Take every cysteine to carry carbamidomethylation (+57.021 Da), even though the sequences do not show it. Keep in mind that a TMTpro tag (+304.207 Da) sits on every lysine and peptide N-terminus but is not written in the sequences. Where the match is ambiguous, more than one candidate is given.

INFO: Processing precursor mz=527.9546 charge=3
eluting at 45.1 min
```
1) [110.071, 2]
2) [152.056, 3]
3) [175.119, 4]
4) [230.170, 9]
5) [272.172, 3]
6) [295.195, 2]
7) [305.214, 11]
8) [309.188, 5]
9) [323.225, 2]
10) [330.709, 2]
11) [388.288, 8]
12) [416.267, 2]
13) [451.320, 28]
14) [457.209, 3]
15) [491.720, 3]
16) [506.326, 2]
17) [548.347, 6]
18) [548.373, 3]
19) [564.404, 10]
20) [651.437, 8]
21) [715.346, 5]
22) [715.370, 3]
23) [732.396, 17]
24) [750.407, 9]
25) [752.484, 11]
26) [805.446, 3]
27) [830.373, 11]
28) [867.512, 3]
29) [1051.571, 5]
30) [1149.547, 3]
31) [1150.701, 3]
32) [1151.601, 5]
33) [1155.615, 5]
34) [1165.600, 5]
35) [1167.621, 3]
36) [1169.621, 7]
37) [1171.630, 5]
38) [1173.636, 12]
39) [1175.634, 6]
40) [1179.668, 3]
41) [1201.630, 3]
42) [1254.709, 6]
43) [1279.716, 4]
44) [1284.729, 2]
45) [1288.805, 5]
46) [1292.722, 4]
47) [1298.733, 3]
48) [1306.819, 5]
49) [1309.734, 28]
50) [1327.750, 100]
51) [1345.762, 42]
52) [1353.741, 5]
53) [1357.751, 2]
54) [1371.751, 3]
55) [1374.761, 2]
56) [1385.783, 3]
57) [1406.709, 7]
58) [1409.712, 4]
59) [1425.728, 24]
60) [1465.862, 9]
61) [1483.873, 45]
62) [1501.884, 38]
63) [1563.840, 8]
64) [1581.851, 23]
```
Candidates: {"SRS(ph)DTSLK": "90%", "S(ph)RSDTSLK": "10%"}
Formula: C51[13C]14H115N14[15N]4O24P
Calculated mass: 1580.8420 Da
Backbone bonds with an ion: 6 of 7
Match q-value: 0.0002
Source protein: Fatty acid synthase (Fasn, P19096)
Neutral mass: 1580.842 Da
Order taken from the database: S1-R2
Fragment annotation for the first candidate: cleaved tag = 305.21; b3-H3PO4++ = 309.19; y1 = 451.32; b5-H2O++ = 457.21; b2 = 548.35; y2 = 564.40; y3 = 651.44; b3 = 715.35; b4-H3PO4 = 732.40; y4 = 752.48; b4 = 830.37; y5 = 867.51; precursor = 1581.85

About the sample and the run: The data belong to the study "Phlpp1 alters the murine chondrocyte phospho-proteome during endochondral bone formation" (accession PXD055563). Source species: Mus musculus. Experimental condition: material: chondrocytes; extract: phosphopeptide enriched (Fe-NTA); fraction: 10. Enzyme used for proteolysis: trypsin. MS/MS acquired on Orbitrap Fusion Lumos.